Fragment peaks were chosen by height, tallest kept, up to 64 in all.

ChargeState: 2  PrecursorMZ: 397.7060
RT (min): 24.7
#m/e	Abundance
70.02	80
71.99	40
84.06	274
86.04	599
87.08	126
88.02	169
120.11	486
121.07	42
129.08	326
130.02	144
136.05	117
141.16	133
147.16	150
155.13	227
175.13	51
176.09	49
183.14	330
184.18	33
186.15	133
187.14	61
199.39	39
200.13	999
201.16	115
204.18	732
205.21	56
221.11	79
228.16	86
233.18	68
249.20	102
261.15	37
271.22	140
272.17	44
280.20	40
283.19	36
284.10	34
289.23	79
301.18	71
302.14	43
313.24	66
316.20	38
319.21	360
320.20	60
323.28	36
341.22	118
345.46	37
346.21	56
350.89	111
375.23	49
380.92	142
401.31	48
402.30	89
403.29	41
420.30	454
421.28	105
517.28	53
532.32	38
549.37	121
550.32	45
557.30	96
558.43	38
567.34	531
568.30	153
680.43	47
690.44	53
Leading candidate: NLFTDGK
ID confidence: very strong, 99%
Mods: none | Formula: C35H55N9O12 | Intensity explained: 56% | Bond coverage: 6 of 6 | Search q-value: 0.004 | Protein: Eukaryotic translation initiation factor 5A (TGME49_251810, A0A125YIS4) | Position in protein: 134-140 | Protein's organism: Toxoplasma gondii
Interpreted peaks: [(86.04, "imm L/I"), (120.11, "imm F"), (129.08, "y1-18"), (147.16, "y1"), (186.15, "y2-18"), (200.13, "a2"), (204.18, "y2"), (228.16, "b2"), (301.18, "y3-18"), (319.21, "y3"), (375.23, "b3"), (420.30, "y4"), (421.28, "y4 iso1"), (567.34, "y5"), (568.30, "y5 iso1"), (680.43, "y6")]

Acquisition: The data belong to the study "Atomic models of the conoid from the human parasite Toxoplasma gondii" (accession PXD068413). Sample source (organism): Toxoplasma gondii. The sample was digested using trypsin. Instrument | Orbitrap Eclipse. Expect fragment mass errors of up to 0.5 m/z.